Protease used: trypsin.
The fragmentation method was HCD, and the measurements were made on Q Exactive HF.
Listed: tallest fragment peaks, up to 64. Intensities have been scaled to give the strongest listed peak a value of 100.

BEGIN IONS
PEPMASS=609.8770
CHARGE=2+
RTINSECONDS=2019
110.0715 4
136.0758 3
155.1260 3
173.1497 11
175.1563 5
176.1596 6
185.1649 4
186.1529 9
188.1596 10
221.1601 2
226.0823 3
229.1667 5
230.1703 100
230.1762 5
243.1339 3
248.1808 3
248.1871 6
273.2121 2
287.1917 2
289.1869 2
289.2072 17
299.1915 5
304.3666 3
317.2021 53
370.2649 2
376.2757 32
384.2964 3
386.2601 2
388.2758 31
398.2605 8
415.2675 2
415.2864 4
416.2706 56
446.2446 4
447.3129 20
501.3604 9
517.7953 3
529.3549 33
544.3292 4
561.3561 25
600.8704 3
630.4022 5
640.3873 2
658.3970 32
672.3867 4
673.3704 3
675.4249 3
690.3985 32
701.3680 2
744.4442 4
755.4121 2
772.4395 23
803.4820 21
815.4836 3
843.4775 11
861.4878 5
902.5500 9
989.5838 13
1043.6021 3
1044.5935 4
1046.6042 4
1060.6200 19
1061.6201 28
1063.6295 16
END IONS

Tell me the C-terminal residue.
The residue is lysine (K).

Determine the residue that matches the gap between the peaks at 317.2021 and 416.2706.
The residue mass of valine (V) is 99.0684, which matches the gap of 99.0685.

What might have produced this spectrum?
[TMT6plex]-SVIENAK[TMT6plex] (prob. 95%)

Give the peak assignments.
| m/z | ion |
|---|---|
| 230.1703 | cleaved tag |
| 416.2706 | b2 |
| 317.2021 | b1 |
| 529.3549 | b3 |
| 376.2757 | y1 |
| 690.3985 | y4 |
| 658.3970 | b4 |
| 388.2758 | a2 |
| 561.3561 | y3 |
| 772.4395 | b5 |
| 803.4820 | y5 |
| 447.3129 | y2 |
| 289.2072 | a1 |
| 843.4775 | b6 |
| 902.5500 | y6 |
| 501.3604 | a3 |
| 398.2605 | b2-H2O |
| 630.4022 | a4 |
| 672.3867 | y4-H2O |
| 544.3292 | y3-NH3 |
| 744.4442 | a5 |
| 600.8704 | precursor-H2O++ |
| 243.1339 | IE internal |
| 815.4836 | a6 |
| 673.3704 | y4-NH3 |
| 755.4121 | b5-NH3 |
| 640.3873 | b4-H2O |

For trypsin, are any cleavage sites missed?
None were missed.